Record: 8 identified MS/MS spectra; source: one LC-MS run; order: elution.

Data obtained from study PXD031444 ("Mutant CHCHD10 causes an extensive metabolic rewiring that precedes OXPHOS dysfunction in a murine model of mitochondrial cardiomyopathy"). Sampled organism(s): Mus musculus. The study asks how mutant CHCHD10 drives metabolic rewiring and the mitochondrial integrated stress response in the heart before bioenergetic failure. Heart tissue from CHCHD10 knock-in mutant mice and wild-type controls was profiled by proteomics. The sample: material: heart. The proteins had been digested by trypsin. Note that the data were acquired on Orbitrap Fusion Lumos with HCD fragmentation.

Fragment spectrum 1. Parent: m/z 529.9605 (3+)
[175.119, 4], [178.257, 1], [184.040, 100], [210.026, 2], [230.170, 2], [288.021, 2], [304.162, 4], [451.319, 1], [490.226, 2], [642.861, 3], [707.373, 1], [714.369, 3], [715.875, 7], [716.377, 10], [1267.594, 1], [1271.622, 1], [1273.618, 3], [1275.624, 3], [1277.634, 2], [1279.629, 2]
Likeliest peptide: (+304.21)-MK(+304.21)TEGEER (strong)
Assigned peaks:
[175.119, 4] y1, [178.257, 1] n/a, [184.040, 100] n/a, [210.026, 2] n/a, [230.170, 2] n/a, [288.021, 2] n/a, [304.162, 4] y2, [451.319, 1] n/a, [490.226, 2] y4, [642.861, 3] b6^2+, [707.373, 1] n/a, [714.369, 3] n/a, [715.875, 7] n/a, [716.377, 10] n/a, [1267.594, 1] n/a, [1271.622, 1] n/a, [1273.618, 3] n/a, [1275.624, 3] n/a, [1277.634, 2] n/a, [1279.629, 2] n/a

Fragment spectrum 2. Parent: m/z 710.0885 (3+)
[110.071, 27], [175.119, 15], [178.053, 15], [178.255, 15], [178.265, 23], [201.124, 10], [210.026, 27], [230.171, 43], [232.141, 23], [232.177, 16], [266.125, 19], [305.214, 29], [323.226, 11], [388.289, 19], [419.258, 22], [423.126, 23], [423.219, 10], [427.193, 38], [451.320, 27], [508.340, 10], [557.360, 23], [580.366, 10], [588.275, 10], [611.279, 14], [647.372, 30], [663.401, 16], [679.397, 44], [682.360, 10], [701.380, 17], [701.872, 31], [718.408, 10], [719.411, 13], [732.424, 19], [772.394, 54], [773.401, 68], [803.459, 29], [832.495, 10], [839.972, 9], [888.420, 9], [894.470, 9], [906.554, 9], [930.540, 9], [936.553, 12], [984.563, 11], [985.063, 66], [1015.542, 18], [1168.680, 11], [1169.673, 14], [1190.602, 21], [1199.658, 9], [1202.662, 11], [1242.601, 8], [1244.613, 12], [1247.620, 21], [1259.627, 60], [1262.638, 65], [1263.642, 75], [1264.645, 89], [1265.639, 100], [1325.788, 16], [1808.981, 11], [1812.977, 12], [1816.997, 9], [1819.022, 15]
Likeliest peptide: (+42.01)-AGEK(+304.21)APDTK(+304.21)EK(+304.21) (strong)
Assigned peaks:
[110.071, 27] n/a, [175.119, 15] n/a, [178.053, 15] n/a, [178.255, 15] n/a, [178.265, 23] n/a, [201.124, 10] n/a, [210.026, 27] n/a, [230.171, 43] n/a, [232.141, 23] n/a, [232.177, 16] n/a, [266.125, 19] n/a, [305.214, 29] whole tag, [323.226, 11] n/a, [388.289, 19] n/a, [419.258, 22] n/a, [423.126, 23] n/a, [423.219, 10] n/a, [427.193, 38] n/a, [451.320, 27] y1, [508.340, 10] n/a, [557.360, 23] y4^2+, [580.366, 10] y2, [588.275, 10] n/a, [611.279, 14] n/a, [647.372, 30] n/a, [663.401, 16] y6^2+, [679.397, 44] n/a, [682.360, 10] n/a, [701.380, 17] n/a, [701.872, 31] n/a, [718.408, 10] n/a, [719.411, 13] n/a, [732.424, 19] b4, [772.394, 54] n/a, [773.401, 68] n/a, [803.459, 29] b5, [832.495, 10] n/a, [839.972, 9] n/a, [888.420, 9] n/a, [894.470, 9] n/a, [906.554, 9] y8-NH3^2+, [930.540, 9] n/a, [936.553, 12] n/a, [984.563, 11] n/a, [985.063, 66] n/a, [1015.542, 18] b7, [1168.680, 11] n/a, [1169.673, 14] n/a, [1190.602, 21] n/a, [1199.658, 9] n/a, [1202.662, 11] n/a, [1242.601, 8] n/a, [1244.613, 12] n/a, [1247.620, 21] n/a, [1259.627, 60] n/a, [1262.638, 65] n/a, [1263.642, 75] n/a, [1264.645, 89] n/a, [1265.639, 100] n/a, [1325.788, 16] y6, [1808.981, 11] n/a, [1812.977, 12] n/a, [1816.997, 9] n/a, [1819.022, 15] n/a

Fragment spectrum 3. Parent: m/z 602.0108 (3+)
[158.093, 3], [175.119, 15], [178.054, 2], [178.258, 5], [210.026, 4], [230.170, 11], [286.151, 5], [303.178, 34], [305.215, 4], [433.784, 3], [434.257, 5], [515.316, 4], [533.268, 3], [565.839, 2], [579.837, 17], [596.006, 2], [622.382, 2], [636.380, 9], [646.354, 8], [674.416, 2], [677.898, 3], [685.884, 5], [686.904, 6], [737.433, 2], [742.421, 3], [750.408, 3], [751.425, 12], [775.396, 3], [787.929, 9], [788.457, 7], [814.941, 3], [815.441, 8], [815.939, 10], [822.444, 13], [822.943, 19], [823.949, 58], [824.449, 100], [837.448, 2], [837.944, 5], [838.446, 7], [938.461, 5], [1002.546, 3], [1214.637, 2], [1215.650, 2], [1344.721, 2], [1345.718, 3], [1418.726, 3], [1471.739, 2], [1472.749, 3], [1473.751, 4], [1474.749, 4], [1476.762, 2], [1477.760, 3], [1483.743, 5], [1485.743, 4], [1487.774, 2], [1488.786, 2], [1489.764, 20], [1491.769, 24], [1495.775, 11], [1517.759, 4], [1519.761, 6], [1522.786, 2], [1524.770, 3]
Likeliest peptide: (+304.21)-EK(+304.21)YEITEQR (very strong)
Assigned peaks:
[158.093, 3] y1-NH3, [175.119, 15] y1, [178.054, 2] n/a, [178.258, 5] n/a, [210.026, 4] n/a, [230.170, 11] n/a, [286.151, 5] y2-NH3, [303.178, 34] y2, [305.215, 4] whole tag, [433.784, 3] b2^2+, [434.257, 5] b1, [515.316, 4] b3^2+, [533.268, 3] y4, [565.839, 2] n/a, [579.837, 17] b4^2+, [596.006, 2] precursor-H2O^3+, [622.382, 2] n/a, [636.380, 9] b5^2+, [646.354, 8] y5, [674.416, 2] n/a, [677.898, 3] b6-H2O^2+, [685.884, 5] y8^2+, [686.904, 6] b6^2+, [737.433, 2] n/a, [742.421, 3] b7-H2O^2+, [750.408, 3] n/a, [751.425, 12] b7^2+, [775.396, 3] y6, [787.929, 9] n/a, [788.457, 7] n/a, [814.941, 3] n/a, [815.441, 8] n/a, [815.939, 10] n/a, [822.444, 13] n/a, [822.943, 19] n/a, [823.949, 58] n/a, [824.449, 100] n/a, [837.448, 2] n/a, [837.944, 5] n/a, [838.446, 7] n/a, [938.461, 5] y7, [1002.546, 3] n/a, [1214.637, 2] n/a, [1215.650, 2] n/a, [1344.721, 2] n/a, [1345.718, 3] n/a, [1418.726, 3] n/a, [1471.739, 2] n/a, [1472.749, 3] n/a, [1473.751, 4] n/a, [1474.749, 4] n/a, [1476.762, 2] n/a, [1477.760, 3] n/a, [1483.743, 5] n/a, [1485.743, 4] n/a, [1487.774, 2] n/a, [1488.786, 2] n/a, [1489.764, 20] n/a, [1491.769, 24] n/a, [1495.775, 11] n/a, [1517.759, 4] n/a, [1519.761, 6] n/a, [1522.786, 2] n/a, [1524.770, 3] n/a

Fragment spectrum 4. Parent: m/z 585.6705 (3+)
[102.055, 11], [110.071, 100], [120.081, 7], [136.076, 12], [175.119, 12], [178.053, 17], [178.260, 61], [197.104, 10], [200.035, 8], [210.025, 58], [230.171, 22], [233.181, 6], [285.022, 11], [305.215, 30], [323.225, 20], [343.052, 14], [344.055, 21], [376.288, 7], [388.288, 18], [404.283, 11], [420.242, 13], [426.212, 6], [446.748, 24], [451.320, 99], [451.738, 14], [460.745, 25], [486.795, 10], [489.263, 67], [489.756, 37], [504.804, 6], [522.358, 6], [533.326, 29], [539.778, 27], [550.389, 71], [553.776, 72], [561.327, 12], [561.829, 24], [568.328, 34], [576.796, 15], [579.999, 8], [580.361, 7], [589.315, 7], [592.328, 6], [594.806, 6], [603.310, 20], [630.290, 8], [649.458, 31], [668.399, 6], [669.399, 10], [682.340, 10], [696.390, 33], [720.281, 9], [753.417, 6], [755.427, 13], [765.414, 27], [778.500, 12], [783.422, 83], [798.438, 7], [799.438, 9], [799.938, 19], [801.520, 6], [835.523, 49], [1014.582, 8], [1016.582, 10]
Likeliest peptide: (+304.21)-VEYSHGEVVK(+304.21) (very strong)
Assigned peaks:
[102.055, 11] immonium E, [110.071, 100] immonium H, [120.081, 7] n/a, [136.076, 12] immonium Y, [175.119, 12] n/a, [178.053, 17] n/a, [178.260, 61] n/a, [197.104, 10] n/a, [200.035, 8] n/a, [210.025, 58] n/a, [230.171, 22] n/a, [233.181, 6] n/a, [285.022, 11] n/a, [305.215, 30] whole tag, [323.225, 20] n/a, [343.052, 14] n/a, [344.055, 21] n/a, [376.288, 7] a1, [388.288, 18] n/a, [404.283, 11] b1, [420.242, 13] n/a, [426.212, 6] n/a, [446.748, 24] n/a, [451.320, 99] y1, [451.738, 14] b5-H2O^2+, [460.745, 25] b5^2+, [486.795, 10] y6^2+, [489.263, 67] n/a, [489.756, 37] n/a, [504.804, 6] n/a, [522.358, 6] n/a, [533.326, 29] b2, [539.778, 27] n/a, [550.389, 71] y2, [553.776, 72] b7^2+, [561.327, 12] n/a, [561.829, 24] n/a, [568.328, 34] n/a, [576.796, 15] n/a, [579.999, 8] precursor-NH3^3+, [580.361, 7] n/a, [589.315, 7] n/a, [592.328, 6] n/a, [594.806, 6] n/a, [603.310, 20] b8^2+, [630.290, 8] n/a, [649.458, 31] y3, [668.399, 6] a3, [669.399, 10] n/a, [682.340, 10] n/a, [696.390, 33] b3, [720.281, 9] n/a, [753.417, 6] n/a, [755.427, 13] a4, [765.414, 27] b4-H2O, [778.500, 12] y4, [783.422, 83] b4, [798.438, 7] n/a, [799.438, 9] n/a, [799.938, 19] n/a, [801.520, 6] n/a, [835.523, 49] y5, [1014.582, 8] n/a, [1016.582, 10] n/a

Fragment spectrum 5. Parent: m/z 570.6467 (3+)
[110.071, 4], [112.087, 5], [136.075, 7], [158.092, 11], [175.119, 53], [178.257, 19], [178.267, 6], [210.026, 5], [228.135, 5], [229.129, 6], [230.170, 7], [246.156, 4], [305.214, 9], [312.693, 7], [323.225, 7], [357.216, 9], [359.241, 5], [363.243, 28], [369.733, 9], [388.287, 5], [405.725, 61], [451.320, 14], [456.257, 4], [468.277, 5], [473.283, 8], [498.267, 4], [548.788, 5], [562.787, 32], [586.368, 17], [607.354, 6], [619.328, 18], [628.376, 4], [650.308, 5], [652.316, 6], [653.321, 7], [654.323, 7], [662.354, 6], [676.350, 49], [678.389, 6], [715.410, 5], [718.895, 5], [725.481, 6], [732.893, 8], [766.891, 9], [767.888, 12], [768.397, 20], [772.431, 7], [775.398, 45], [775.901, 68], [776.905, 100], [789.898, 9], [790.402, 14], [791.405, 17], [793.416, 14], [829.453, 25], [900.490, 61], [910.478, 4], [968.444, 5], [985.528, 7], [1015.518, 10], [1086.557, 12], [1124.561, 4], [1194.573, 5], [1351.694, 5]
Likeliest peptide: (+304.21)-YRADAGGELNLAR (very strong)
Assigned peaks:
[110.071, 4] n/a, [112.087, 5] immonium R-NH3, [136.075, 7] immonium Y, [158.092, 11] y1-NH3, [175.119, 53] y1, [178.257, 19] n/a, [178.267, 6] n/a, [210.026, 5] n/a, [228.135, 5] int LN, [229.129, 6] y2-NH3, [230.170, 7] n/a, [246.156, 4] y2, [305.214, 9] whole tag, [312.693, 7] b2^2+, [323.225, 7] n/a, [357.216, 9] n/a, [359.241, 5] y3, [363.243, 28] n/a, [369.733, 9] n/a, [388.287, 5] n/a, [405.725, 61] b4^2+, [451.320, 14] n/a, [456.257, 4] y4-NH3, [468.277, 5] b1, [473.283, 8] y4, [498.267, 4] b7^2+, [548.788, 5] n/a, [562.787, 32] b8^2+, [586.368, 17] y5, [607.354, 6] b2-NH3, [619.328, 18] b9^2+, [628.376, 4] n/a, [650.308, 5] n/a, [652.316, 6] n/a, [653.321, 7] n/a, [654.323, 7] n/a, [662.354, 6] n/a, [676.350, 49] b10^2+, [678.389, 6] b3-NH3, [715.410, 5] y6, [718.895, 5] n/a, [725.481, 6] n/a, [732.893, 8] b11^2+, [766.891, 9] n/a, [767.888, 12] n/a, [768.397, 20] n/a, [772.431, 7] y7, [775.398, 45] n/a, [775.901, 68] n/a, [776.905, 100] n/a, [789.898, 9] n/a, [790.402, 14] n/a, [791.405, 17] n/a, [793.416, 14] b4-NH3, [829.453, 25] y8, [900.490, 61] y9, [910.478, 4] n/a, [968.444, 5] n/a, [985.528, 7] n/a, [1015.518, 10] y10, [1086.557, 12] y11, [1124.561, 4] b8, [1194.573, 5] n/a, [1351.694, 5] b10

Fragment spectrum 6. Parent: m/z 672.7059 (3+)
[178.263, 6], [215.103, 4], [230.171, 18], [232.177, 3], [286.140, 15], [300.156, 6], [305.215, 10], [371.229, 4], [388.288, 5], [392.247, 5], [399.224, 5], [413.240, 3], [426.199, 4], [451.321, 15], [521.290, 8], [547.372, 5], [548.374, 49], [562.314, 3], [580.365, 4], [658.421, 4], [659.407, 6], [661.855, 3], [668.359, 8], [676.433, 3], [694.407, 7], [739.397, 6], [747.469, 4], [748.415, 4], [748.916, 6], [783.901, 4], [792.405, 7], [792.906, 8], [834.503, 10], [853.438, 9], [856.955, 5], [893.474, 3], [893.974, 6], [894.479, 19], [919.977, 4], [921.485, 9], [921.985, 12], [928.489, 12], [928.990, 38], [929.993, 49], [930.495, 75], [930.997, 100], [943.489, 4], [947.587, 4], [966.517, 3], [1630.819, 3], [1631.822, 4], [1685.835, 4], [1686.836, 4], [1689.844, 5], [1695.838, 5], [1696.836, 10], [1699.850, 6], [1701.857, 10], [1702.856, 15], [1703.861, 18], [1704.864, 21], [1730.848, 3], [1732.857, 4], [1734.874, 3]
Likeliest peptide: (+304.21)-SEFANLRAENEK(+304.21) (strong)
Assigned peaks:
[178.263, 6] n/a, [215.103, 4] n/a, [230.171, 18] n/a, [232.177, 3] n/a, [286.140, 15] n/a, [300.156, 6] n/a, [305.215, 10] whole tag, [371.229, 4] n/a, [388.288, 5] n/a, [392.247, 5] b1, [399.224, 5] n/a, [413.240, 3] n/a, [426.199, 4] n/a, [451.321, 15] y1, [521.290, 8] b2, [547.372, 5] n/a, [548.374, 49] n/a, [562.314, 3] n/a, [580.365, 4] y2, [658.421, 4] n/a, [659.407, 6] n/a, [661.855, 3] b9^2+, [668.359, 8] b3, [676.433, 3] n/a, [694.407, 7] y3, [739.397, 6] b4, [747.469, 4] n/a, [748.415, 4] y10^2+, [748.916, 6] y10^2+ M+1, [783.901, 4] n/a, [792.405, 7] n/a, [792.906, 8] n/a, [834.503, 10] n/a, [853.438, 9] b5, [856.955, 5] n/a, [893.474, 3] n/a, [893.974, 6] n/a, [894.479, 19] y5, [919.977, 4] n/a, [921.485, 9] n/a, [921.985, 12] n/a, [928.489, 12] n/a, [928.990, 38] n/a, [929.993, 49] n/a, [930.495, 75] n/a, [930.997, 100] n/a, [943.489, 4] n/a, [947.587, 4] n/a, [966.517, 3] b6, [1630.819, 3] n/a, [1631.822, 4] n/a, [1685.835, 4] n/a, [1686.836, 4] n/a, [1689.844, 5] n/a, [1695.838, 5] n/a, [1696.836, 10] n/a, [1699.850, 6] n/a, [1701.857, 10] n/a, [1702.856, 15] n/a, [1703.861, 18] n/a, [1704.864, 21] n/a, [1730.848, 3] n/a, [1732.857, 4] n/a, [1734.874, 3] n/a

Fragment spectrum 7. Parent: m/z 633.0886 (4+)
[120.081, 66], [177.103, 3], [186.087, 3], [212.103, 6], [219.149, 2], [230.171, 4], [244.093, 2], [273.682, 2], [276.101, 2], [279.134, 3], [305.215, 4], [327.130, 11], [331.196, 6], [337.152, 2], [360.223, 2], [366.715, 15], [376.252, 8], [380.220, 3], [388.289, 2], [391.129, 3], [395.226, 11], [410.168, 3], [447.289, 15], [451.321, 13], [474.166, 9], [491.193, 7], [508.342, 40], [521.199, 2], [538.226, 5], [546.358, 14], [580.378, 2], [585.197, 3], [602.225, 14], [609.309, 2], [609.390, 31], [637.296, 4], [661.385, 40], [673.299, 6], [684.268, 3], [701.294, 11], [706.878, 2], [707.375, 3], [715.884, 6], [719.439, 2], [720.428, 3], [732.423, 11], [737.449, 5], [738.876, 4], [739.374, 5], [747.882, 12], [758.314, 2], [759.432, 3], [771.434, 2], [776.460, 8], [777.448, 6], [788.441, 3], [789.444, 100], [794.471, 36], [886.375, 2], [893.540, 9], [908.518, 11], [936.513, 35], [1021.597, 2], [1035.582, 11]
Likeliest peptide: (+304.21)-AAVDAGFVPNDM(+15.99)QVGQTGK(+304.21) (very strong)
Assigned peaks:
[120.081, 66] immonium F, [177.103, 3] n/a, [186.087, 3] int GQ, [212.103, 6] int PN, [219.149, 2] n/a, [230.171, 4] n/a, [244.093, 2] int DAG, [273.682, 2] n/a, [276.101, 2] int M(+15.99)Q, [279.134, 3] n/a, [305.215, 4] whole tag, [327.130, 11] int PND, [331.196, 6] n/a, [337.152, 2] n/a, [360.223, 2] y4-H2O^2+, [366.715, 15] n/a, [376.252, 8] b1, [380.220, 3] n/a, [388.289, 2] n/a, [391.129, 3] int DM(+15.99)Q, [395.226, 11] n/a, [410.168, 3] n/a, [447.289, 15] b2, [451.321, 13] y1, [474.166, 9] int PNDM(+15.99), [491.193, 7] n/a, [508.342, 40] y2, [521.199, 2] n/a, [538.226, 5] n/a, [546.358, 14] b3, [580.378, 2] n/a, [585.197, 3] n/a, [602.225, 14] int PNDM(+15.99)Q, [609.309, 2] n/a, [609.390, 31] y3, [637.296, 4] n/a, [661.385, 40] b4, [673.299, 6] n/a, [684.268, 3] n/a, [701.294, 11] int PNDM(+15.99)QV, [706.878, 2] n/a, [707.375, 3] n/a, [715.884, 6] y11-CH4SO^2+, [719.439, 2] y4-H2O, [720.428, 3] y4-NH3, [732.423, 11] b5, [737.449, 5] y4, [738.876, 4] y11-H2O^2+, [739.374, 5] y11-NH3^2+, [747.882, 12] y11^2+, [758.314, 2] n/a, [759.432, 3] n/a, [771.434, 2] b6-H2O, [776.460, 8] y5-H2O, [777.448, 6] y5-NH3, [788.441, 3] n/a, [789.444, 100] b6, [794.471, 36] y5, [886.375, 2] n/a, [893.540, 9] y6, [908.518, 11] a7, [936.513, 35] b7, [1021.597, 2] y7, [1035.582, 11] b8

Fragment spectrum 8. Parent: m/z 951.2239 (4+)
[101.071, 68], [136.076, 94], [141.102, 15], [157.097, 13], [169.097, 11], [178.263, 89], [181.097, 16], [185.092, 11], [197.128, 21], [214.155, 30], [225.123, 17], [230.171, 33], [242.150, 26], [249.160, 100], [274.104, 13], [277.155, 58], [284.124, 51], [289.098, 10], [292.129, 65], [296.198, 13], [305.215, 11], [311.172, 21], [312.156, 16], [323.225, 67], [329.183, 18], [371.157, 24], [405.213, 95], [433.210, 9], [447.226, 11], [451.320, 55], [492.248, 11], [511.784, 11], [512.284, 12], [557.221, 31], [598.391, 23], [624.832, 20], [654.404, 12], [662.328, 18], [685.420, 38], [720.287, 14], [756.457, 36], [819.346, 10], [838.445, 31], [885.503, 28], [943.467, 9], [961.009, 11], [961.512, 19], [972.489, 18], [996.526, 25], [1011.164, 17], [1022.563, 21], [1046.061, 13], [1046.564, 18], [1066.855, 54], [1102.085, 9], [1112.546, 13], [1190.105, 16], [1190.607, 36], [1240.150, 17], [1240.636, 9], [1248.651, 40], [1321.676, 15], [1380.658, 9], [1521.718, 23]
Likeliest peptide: (+304.21)-LYQLSPADSGEYVC(+57.02)QVAGSSHPEHEASFK(+304.21) (strong)
Assigned peaks:
[101.071, 68] immonium Q, [136.076, 94] immonium Y, [141.102, 15] n/a, [157.097, 13] n/a, [169.097, 11] n/a, [178.263, 89] n/a, [181.097, 16] n/a, [185.092, 11] n/a, [197.128, 21] n/a, [214.155, 30] n/a, [225.123, 17] n/a, [230.171, 33] n/a, [242.150, 26] n/a, [249.160, 100] n/a, [274.104, 13] int ADS, [277.155, 58] n/a, [284.124, 51] int PAD, [289.098, 10] n/a, [292.129, 65] n/a, [296.198, 13] n/a, [305.215, 11] whole tag, [311.172, 21] int QLS-H2O, [312.156, 16] n/a, [323.225, 67] n/a, [329.183, 18] int QLS, [371.157, 24] int SPAD, [405.213, 95] int YQL, [433.210, 9] n/a, [447.226, 11] n/a, [451.320, 55] y1, [492.248, 11] int YQLS, [511.784, 11] y6^2+, [512.284, 12] y6^2+ M+1, [557.221, 31] int PADSGE, [598.391, 23] y2, [624.832, 20] y8^2+, [654.404, 12] n/a, [662.328, 18] n/a, [685.420, 38] y3, [720.287, 14] n/a, [756.457, 36] y4, [819.346, 10] n/a, [838.445, 31] n/a, [885.503, 28] y5, [943.467, 9] n/a, [961.009, 11] n/a, [961.512, 19] n/a, [972.489, 18] n/a, [996.526, 25] n/a, [1011.164, 17] n/a, [1022.563, 21] y6, [1046.061, 13] n/a, [1046.564, 18] n/a, [1066.855, 54] n/a, [1102.085, 9] n/a, [1112.546, 13] n/a, [1190.105, 16] n/a, [1190.607, 36] n/a, [1240.150, 17] n/a, [1240.636, 9] n/a, [1248.651, 40] y8, [1321.676, 15] n/a, [1380.658, 9] n/a, [1521.718, 23] n/a